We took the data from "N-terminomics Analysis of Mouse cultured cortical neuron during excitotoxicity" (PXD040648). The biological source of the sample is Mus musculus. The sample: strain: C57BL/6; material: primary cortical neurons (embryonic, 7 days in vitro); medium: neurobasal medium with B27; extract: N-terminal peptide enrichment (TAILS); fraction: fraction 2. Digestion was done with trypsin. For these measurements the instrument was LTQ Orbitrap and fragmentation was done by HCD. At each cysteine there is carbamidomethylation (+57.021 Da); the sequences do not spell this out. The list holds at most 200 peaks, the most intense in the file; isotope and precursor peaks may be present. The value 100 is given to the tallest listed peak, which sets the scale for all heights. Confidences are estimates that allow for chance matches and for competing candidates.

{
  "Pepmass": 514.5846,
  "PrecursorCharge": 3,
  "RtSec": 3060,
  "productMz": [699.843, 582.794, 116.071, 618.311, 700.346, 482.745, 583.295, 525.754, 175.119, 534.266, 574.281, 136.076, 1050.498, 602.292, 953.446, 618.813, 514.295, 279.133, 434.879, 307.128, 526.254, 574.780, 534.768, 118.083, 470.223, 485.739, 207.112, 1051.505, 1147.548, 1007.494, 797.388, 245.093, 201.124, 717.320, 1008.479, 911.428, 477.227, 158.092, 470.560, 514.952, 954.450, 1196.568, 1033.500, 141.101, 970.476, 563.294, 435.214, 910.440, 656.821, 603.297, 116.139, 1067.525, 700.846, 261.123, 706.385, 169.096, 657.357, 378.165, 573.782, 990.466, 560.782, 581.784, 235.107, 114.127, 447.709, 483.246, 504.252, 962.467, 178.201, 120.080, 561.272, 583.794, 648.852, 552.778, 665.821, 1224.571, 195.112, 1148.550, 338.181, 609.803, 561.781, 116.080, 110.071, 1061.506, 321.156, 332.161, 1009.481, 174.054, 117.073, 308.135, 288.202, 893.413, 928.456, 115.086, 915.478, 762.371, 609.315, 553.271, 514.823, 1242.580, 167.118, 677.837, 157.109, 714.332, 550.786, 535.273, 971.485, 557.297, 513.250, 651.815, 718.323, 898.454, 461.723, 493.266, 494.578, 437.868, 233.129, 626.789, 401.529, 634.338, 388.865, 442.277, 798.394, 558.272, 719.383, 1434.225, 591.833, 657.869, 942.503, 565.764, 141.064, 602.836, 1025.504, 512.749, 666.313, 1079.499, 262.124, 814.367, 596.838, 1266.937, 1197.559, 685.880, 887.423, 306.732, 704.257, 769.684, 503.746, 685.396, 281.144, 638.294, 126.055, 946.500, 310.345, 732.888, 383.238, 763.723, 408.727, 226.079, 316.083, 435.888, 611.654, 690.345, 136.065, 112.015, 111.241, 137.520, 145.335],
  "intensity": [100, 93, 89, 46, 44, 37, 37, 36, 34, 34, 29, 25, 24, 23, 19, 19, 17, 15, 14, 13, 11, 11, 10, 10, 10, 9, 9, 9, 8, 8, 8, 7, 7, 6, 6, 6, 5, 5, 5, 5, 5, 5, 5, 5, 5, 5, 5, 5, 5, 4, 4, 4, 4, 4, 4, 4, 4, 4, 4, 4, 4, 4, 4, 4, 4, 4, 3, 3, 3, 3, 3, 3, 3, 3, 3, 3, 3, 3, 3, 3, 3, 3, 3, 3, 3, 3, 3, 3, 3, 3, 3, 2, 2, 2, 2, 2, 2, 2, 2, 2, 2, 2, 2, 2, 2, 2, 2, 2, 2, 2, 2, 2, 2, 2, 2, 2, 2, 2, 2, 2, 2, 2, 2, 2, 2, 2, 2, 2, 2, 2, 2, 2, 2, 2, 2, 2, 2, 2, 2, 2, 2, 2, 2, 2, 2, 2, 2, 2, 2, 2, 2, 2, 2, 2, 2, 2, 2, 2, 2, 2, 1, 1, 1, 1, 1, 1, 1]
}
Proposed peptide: [Dimethyl]-DYAPPPRDYTYR
Match confidence: 0.90
Calculated monoisotopic mass: 1540.7310 Da; Bonds covered: 9 of 11; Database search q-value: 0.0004; Order not fixed by the main ion series: P6-R7, Y9-T10
Matched peaks: y11²⁺ at 699.84; y9²⁺ at 582.79; a1 at 116.07; y10²⁺ at 618.31; y11²⁺+i at 700.35; y9²⁺+i at 583.30; y8-NH3²⁺ at 525.75; y1 at 175.12; y8²⁺ at 534.27; y9-NH3²⁺ at 574.28; immonium Y at 136.08; y8-NH3 at 1050.50; y4 at 602.29; y7-NH3 at 953.45; y10²⁺+i at 618.81; a2 at 279.13; b2 at 307.13; y8-NH3²⁺+i at 526.25; y9-NH3²⁺+i at 574.78; y8²⁺+i at 534.77; y7²⁺ at 485.74; int YA-CO at 207.11; y8-NH3+i at 1051.51; y9-NH3 at 1147.55; y5 at 717.32; y7-NH3²⁺ at 477.23; y1-NH3 at 158.09; y7-NH3+i at 954.45; int AP-CO at 141.10; y7 at 970.48; int PPPRD at 563.29; y4+i at 603.30; y8 at 1067.53; y11²⁺+2i at 700.85; int AP at 169.10; b3 at 378.17; y9-H2O²⁺ at 573.78; int YA at 235.11; y9²⁺+2i at 583.79; int PP at 195.11; y9-NH3+i at 1148.55; y2 at 338.18; y10-NH3²⁺ at 609.80; y2-NH3 at 321.16; int YAP at 332.16; a1+i at 117.07; b2+i at 308.14; int PP-CO at 167.12; y1-H2O at 157.11; y8²⁺+2i at 535.27; y7+i at 971.49; y5+i at 718.32; b8-H2O²⁺ at 461.72; y9³⁺ at 388.87